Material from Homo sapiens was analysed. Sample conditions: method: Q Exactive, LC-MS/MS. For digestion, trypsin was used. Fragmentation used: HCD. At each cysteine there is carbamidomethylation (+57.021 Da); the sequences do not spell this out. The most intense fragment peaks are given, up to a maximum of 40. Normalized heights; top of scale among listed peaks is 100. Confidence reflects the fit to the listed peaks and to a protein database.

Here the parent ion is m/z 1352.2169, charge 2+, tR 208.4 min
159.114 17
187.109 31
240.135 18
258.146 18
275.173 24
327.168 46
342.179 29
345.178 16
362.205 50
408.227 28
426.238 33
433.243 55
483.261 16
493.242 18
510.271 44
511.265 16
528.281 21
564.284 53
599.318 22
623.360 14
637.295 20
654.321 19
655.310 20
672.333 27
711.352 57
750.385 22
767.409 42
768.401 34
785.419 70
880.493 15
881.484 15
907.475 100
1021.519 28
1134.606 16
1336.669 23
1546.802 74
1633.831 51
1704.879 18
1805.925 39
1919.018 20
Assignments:
| m/z | ion |
|---|---|
| 907.475 | y9 |
| 1546.802 | y15 |
| 785.419 | b9 |
| 711.352 | y7 |
| 433.243 | y5 |
| 564.284 | y6 |
| 1633.831 | y16 |
| 362.205 | y4 |
| 327.168 | b4-H2O |
| 767.409 | b9-H2O |
| 1805.925 | y18 |
| 426.238 | b5-H2O |
| 187.109 | b2 |
| 342.179 | internal GGNI |
| 1021.519 | y10 |
| 672.333 | b8 |
| 275.173 | y3 |
| 1336.669 | y13 |
| 1919.018 | y19 |
| 655.310 | b8-NH3 |
| 654.321 | b8-H2O |
| 1704.879 | y17 |
| 258.146 | b3 |
| 240.135 | b3-H2O |
| 159.114 | a2 |
| 1134.606 | y11 |
| 483.261 | b6-H2O |
| 345.178 | b4 |
| 881.484 | b10-NH3 |
| 880.493 | b10-H2O |
Proposed peptide: SVASVGGNIITASPISDLNPVFMASGAK
Probability: 99%
Mods: none
Chemical formula: C118H195N31O39S
Calculated monoisotopic mass: 2702.3949 Da
Intensity explained: 81%
Bond coverage: 18 of 27
Precursor neutral mass: 2702.419 Da